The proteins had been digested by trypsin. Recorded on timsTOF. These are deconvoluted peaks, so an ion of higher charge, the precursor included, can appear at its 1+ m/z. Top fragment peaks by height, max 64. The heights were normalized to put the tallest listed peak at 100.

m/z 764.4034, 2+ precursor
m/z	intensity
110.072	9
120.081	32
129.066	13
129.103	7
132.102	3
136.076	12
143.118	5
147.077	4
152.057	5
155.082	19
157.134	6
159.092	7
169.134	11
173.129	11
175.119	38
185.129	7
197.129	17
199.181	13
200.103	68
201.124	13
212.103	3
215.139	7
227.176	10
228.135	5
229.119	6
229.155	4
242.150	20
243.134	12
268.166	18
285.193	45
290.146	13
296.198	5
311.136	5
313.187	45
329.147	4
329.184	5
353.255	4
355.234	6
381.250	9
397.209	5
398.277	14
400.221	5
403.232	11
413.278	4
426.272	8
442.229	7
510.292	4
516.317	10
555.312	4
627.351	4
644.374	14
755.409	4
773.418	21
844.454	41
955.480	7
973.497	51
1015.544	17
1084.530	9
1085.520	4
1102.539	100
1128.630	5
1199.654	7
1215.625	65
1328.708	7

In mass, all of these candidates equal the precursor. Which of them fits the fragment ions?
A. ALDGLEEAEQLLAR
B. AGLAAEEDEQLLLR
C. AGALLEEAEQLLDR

C fits best. Ion matches (b and y): 2 for A, 6 for B and 16 for C.

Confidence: secure
Interpreted peaks:
b2: 129.066
internal AL-CO: 157.134
y1: 175.119
internal AL: 185.129
internal LL-CO: 199.181
b3: 200.103
internal LD-CO: 201.124
internal LE-CO: 215.139
internal LL: 227.176
internal LD: 229.119
internal QL: 242.150
internal LE: 243.134
a4: 285.193
y2: 290.146
internal AEQ-H2O: 311.136
b4: 313.187
internal AEQ: 329.147
internal QLL: 355.234
a5: 398.277
y3: 403.232
b5: 426.272
internal AEQL: 442.229
y4: 516.317
b6: 555.312
y5-NH3: 627.351
y5: 644.374
y6: 773.418
y7: 844.454
y8-H2O: 955.480
y8: 973.497
y9-H2O: 1084.530
y9-NH3: 1085.520
y9: 1102.539
y10: 1215.625
y11: 1328.708